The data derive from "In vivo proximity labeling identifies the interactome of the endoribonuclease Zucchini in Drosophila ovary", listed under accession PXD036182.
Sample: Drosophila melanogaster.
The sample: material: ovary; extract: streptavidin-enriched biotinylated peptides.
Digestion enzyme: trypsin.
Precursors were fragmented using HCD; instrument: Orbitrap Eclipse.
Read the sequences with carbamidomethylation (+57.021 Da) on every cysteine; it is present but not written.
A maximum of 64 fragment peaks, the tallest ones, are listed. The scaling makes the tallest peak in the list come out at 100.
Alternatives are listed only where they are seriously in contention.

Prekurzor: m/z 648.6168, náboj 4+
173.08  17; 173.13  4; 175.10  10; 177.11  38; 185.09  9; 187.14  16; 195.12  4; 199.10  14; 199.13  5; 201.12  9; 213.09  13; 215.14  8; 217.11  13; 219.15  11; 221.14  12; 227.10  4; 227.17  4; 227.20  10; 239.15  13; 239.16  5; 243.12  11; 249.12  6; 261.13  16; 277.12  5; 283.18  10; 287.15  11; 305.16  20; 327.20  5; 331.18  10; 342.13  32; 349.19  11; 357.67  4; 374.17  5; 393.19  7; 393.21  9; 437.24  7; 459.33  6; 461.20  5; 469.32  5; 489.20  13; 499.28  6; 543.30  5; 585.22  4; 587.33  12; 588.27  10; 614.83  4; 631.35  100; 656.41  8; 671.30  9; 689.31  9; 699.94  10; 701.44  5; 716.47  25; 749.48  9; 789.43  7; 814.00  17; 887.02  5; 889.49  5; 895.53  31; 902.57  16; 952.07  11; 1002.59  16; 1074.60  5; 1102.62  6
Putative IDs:
1) DPEFVTLYEVQRLVSVGSIKLAK (very strong, 99%)
Chemical formula: C119H195N29O35 | Precursor error: +0.4 ppm | Matched intensity: 34% | Backbone bonds with an ion: 12 of 22 | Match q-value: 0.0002 | Source protein: Coatomer subunit alpha (alphaCOP, O77285) | Position in protein: 467-489 | Species: Drosophila melanogaster | Measured neutral mass: 2590.438 Da | Stretches of unproven order: D1-P2, Q11-V14, S15-V16, G17-I19, K20-K23
Assignments:
- 185.09: a2
- 201.12: y2-NH3
- 213.09: b2
- 342.13: b3
- 374.17: int. PEF
- 459.33: y4
- 461.20: a4
- 489.20: b4
- 588.27: b5
- 671.30: b6-H2O
- 689.31: b6
- 699.94: y13 2+
- 716.47: y7
- 749.48: y14 2+
- 814.00: y15 2+
- 887.02: y16-NH3 2+
- 895.53: y16 2+
- 902.57: y9
- 952.07: y17 2+
- 1002.59: y18 2+